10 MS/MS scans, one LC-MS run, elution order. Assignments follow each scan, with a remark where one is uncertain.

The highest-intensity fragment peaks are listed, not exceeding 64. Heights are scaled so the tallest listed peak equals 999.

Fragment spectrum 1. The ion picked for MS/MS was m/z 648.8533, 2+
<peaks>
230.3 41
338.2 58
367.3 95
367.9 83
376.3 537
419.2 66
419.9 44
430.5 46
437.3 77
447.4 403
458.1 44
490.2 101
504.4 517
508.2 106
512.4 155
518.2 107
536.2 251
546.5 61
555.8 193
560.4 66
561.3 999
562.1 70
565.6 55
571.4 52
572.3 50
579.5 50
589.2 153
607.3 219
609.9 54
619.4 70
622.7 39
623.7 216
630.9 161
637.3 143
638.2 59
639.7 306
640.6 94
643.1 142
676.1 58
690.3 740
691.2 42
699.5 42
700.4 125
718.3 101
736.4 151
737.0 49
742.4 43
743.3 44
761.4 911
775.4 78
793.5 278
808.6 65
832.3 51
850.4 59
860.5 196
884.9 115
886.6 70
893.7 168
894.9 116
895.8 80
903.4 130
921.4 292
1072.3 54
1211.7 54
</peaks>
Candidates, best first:
* VSSYVAEGGAK[TMT6plex] | 0.99
Modifications: a TMT 6/10/11-plex tag on K11; Molecular formula: C54[13C]4H94N13[15N]O19; Theoretical neutral mass: 1295.6924 Da; From protein: Aldehyde dehydrogenase family 16 member A1 (Aldh16a1, Q571I9); Protein positions: 554-564; Order not shown by the fragments: V1-S2
Fragment ions: 376.3 y1+; 419.2 b4-H2O+; 437.3 b4+; 447.4 y2+; 504.4 y3+; 512.4 y8++; 518.2 b5-H2O+; 536.2 b5+; 555.8 y9++; 561.3 y4+; 589.2 b6-H2O+; 607.3 b6+; 639.7 precursor-H2O++; 690.3 y5+; 691.2 y5+ isotope; 718.3 b7-H2O+; 736.4 b7+; 761.4 y6+; 775.4 b8-H2O+; 793.5 b8+; 832.3 b9-H2O+; 850.4 b9+; 860.5 y7+; 903.4 b10-H2O+; 921.4 b10+

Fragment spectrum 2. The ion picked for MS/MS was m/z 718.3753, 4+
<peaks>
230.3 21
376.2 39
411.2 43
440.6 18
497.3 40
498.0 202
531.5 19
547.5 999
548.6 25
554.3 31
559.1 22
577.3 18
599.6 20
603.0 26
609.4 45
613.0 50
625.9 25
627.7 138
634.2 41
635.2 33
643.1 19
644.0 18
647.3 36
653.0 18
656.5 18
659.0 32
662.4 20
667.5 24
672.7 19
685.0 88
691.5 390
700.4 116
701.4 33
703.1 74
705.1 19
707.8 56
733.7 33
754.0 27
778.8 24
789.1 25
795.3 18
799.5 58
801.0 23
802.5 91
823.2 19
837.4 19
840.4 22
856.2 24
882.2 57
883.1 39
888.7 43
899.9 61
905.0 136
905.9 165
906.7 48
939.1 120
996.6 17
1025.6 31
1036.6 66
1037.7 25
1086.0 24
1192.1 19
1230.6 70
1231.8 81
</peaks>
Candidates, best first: no confident match

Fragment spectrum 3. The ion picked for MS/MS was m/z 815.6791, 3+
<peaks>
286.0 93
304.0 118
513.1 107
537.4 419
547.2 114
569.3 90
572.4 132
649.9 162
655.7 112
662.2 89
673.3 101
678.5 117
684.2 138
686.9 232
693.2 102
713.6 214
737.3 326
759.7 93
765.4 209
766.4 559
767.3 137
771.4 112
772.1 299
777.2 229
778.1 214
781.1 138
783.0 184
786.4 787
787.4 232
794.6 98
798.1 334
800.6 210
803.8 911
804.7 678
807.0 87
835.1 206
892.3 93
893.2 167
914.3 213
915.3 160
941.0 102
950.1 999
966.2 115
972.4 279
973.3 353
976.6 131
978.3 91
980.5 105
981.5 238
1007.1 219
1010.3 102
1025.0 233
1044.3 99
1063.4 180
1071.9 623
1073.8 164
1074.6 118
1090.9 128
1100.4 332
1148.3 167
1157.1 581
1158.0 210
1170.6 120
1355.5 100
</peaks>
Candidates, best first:
* [TMT6plex]-DNLTLWTSDQQDDDGGEGNN, carrying a sodium ion in place of a proton (+21.982 Da) at an undetermined site | 0.40
Fragment ions: 286.0 y3-H2O+; 304.0 y3+; 537.4 b7++; 547.2 y6+; 572.4 b3+; 662.2 y7+; 673.3 b4+; 766.4 b11++; 777.2 y8+; 786.4 b5+; 787.4 b5+ isotope; 835.1 b12++; 892.3 b13++; 914.3 y9+; 915.3 y9+ isotope; 941.0 b14-H2O++; 950.1 b14++; 972.4 b6+; 978.3 b15++; 1007.1 b16++; 1071.9 b17++; 1073.8 b7+; 1074.6 b7+ isotope; 1090.9 b18-H2O++; 1100.4 b18++; 1157.1 b19++

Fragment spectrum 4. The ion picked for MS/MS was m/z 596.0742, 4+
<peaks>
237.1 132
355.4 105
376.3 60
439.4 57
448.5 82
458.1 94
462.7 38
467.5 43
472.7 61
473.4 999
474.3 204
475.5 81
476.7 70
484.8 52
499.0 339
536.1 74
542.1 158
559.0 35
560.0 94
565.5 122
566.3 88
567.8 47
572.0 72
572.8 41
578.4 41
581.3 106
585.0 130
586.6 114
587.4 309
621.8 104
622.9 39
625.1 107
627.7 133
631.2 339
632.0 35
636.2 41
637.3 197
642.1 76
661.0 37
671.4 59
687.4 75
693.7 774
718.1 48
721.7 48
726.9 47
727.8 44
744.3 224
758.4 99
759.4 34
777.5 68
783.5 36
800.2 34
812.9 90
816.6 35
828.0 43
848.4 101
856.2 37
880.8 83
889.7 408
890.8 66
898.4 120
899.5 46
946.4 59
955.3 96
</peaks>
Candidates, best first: no confident match

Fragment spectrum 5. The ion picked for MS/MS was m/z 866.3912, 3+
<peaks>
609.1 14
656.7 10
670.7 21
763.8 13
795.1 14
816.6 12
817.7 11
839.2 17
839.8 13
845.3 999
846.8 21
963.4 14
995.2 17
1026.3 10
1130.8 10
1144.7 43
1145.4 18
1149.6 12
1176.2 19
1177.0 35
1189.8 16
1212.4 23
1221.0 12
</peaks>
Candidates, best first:
* [TMT6plex]-AFVHWYVGEGM[Oxidation]EEGEFSEAR + a sodium ion in place of a proton (+21.982 Da) (site open) | 0.40
Fragment ions: 670.7 b9++; 1177.0 b18++; 1212.4 b19++

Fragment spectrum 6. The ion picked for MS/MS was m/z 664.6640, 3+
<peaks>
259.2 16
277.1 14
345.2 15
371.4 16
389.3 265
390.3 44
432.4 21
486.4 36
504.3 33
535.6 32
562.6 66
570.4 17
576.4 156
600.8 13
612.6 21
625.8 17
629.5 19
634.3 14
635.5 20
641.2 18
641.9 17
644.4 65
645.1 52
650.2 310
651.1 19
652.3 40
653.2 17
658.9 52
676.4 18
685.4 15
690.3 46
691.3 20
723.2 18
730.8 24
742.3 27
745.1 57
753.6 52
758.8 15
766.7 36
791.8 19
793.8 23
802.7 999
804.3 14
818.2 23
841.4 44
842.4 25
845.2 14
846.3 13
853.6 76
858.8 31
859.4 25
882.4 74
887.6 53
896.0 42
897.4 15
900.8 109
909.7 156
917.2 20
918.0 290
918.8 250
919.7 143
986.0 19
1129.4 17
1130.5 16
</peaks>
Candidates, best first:
* [TMT6plex]-GAGAFGYFEVTHDITR and a sodium ion in place of a proton (+21.982 Da), position not fixed by the fragments | 0.90
Fragment ions: 389.3 y3+; 390.3 y3+ isotope; 504.3 y4+; 576.4 b9++; 658.9 precursor-H2O+++; 690.3 b6+; 691.3 b6+ isotope; 742.3 y6+; 802.7 b13++; 818.2 y14++; 841.4 y7+; 842.4 y7+ isotope; 900.8 b15-H2O++; 909.7 b15++

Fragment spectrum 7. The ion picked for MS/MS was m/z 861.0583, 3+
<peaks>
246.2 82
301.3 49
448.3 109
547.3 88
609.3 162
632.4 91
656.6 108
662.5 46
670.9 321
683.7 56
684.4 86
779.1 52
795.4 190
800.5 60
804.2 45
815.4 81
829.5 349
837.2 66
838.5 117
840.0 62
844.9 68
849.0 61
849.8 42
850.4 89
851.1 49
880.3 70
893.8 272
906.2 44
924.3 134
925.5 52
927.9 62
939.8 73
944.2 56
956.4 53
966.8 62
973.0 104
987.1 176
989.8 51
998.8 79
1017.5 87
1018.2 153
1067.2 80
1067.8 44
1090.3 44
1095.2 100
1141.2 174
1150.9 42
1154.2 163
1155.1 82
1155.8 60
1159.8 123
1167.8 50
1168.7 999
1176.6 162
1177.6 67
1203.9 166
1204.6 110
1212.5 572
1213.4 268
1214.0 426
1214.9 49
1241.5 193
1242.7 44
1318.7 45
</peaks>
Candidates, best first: unassigned

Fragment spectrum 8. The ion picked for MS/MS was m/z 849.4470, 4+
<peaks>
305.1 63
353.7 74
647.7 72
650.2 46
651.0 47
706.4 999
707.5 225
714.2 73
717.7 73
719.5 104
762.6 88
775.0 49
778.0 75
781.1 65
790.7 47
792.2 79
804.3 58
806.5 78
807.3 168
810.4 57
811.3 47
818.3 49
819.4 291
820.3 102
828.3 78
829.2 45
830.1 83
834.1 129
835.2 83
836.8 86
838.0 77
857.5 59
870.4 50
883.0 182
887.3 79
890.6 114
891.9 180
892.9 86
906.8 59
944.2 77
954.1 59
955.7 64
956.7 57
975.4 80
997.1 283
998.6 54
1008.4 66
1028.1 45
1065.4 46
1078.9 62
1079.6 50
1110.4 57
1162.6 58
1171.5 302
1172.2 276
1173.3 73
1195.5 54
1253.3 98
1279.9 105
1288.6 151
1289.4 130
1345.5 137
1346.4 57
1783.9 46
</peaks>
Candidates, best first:
* [TMT6plex]-T[Dehydrated]TGIVMDSGDGVTHTVPIYEGYALPHAILR | 0.10
* [TMT6plex]-TT[Dehydrated]GIVMDSGDGVTHTVPIYEGYALPHAILR | 0.10
* [TMT6plex]-TTGIVMD[Dehydrated]SGDGVTHTVPIYEGYALPHAILR | 0.05
* [TMT6plex]-TTGIVMDS[Dehydrated]GDGVTHTVPIYEGYALPHAILR | 0.05
Fragment ions for the leading candidate: 305.1 y5++; 353.7 y6++; 706.4 y6+; 707.5 y6+ isotope; 775.0 y21+++; 807.3 y14++; 819.4 y7+; 820.3 y7+ isotope; 883.0 b16-H2O++; 890.6 y8+; 891.9 b16++; 997.1 b18++; 998.6 b8-H2O+; 1078.9 b19++; 1162.6 b21-H2O++; 1171.5 b21++; 1253.3 b22++; 1279.9 b23-H2O++; 1288.6 b23++; 1345.5 b24++

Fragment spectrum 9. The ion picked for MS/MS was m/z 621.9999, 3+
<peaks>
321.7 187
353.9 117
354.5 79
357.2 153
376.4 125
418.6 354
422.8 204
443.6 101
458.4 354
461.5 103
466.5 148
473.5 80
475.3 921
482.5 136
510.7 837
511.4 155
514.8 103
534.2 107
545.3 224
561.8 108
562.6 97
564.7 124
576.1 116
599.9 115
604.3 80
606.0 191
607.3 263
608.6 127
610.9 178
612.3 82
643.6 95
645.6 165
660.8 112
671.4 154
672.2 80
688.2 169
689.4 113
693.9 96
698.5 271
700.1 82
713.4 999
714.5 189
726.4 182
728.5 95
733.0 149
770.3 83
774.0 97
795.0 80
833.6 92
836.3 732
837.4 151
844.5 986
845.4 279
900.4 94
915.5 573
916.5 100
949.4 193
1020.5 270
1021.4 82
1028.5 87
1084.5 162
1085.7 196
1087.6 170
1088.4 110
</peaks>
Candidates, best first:
* [TMT6plex]-FSNEEIAMAT[Dehydrated]VTALR | 0.25
* [TMT6plex]-FSNEEIAMATVT[Dehydrated]ALR | 0.15
Fragment ions for the leading candidate: 321.7 y6++; 354.5 b4++; 357.2 y7++; 422.8 y8++; 458.4 y9++; 475.3 b6++; 510.7 b7++; 514.8 y10++; 713.4 y7+; 714.5 y7+ isotope; 836.3 b5+; 837.4 b5+ isotope; 844.5 y8+; 845.4 y8+ isotope; 915.5 y9+; 916.5 y9+ isotope; 949.4 b6+; 1020.5 b7+; 1021.4 b7+ isotope; 1028.5 y10+

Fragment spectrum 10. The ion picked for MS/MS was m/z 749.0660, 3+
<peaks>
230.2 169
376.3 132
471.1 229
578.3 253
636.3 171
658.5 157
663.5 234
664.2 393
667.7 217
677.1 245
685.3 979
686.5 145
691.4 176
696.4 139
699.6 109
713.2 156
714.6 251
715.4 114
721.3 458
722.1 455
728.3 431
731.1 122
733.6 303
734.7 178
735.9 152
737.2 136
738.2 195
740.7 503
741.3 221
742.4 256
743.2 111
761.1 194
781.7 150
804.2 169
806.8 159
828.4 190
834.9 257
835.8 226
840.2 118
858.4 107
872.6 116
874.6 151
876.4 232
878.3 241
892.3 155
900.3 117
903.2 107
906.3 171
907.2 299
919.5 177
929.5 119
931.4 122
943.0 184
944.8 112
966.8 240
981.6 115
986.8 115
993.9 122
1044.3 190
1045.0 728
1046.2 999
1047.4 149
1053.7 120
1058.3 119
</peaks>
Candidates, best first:
* [TMT6plex]-MTLADDVTLDDLIMAK[TMT6plex] plus a sodium ion in place of a proton (+21.982 Da), site not determined | 0.90
From protein: 26S proteasome regulatory subunit 4 (PSMC1, P62191); Protein positions: 372-387
Fragment ions: 376.3 y1+; 578.3 y3+; 664.2 b10++; 685.3 y10++; 691.4 y4+; 721.3 b11++; 858.4 b6-H2O+; 876.4 b6+; 919.5 y6+; 943.0 y15++

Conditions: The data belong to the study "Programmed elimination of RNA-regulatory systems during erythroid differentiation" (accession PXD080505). The study's record names Homo sapiens and Mus musculus. Experimental condition: material: sorted blood reticulocytes; method: TMT multiplexed, SPS-MS3 with FAIMS; fraction: BPRP fraction 07. The sample was digested using trypsin. Fragmentation method: CID. Low-resolution MS/MS; allow 0.5 m/z on fragment masses.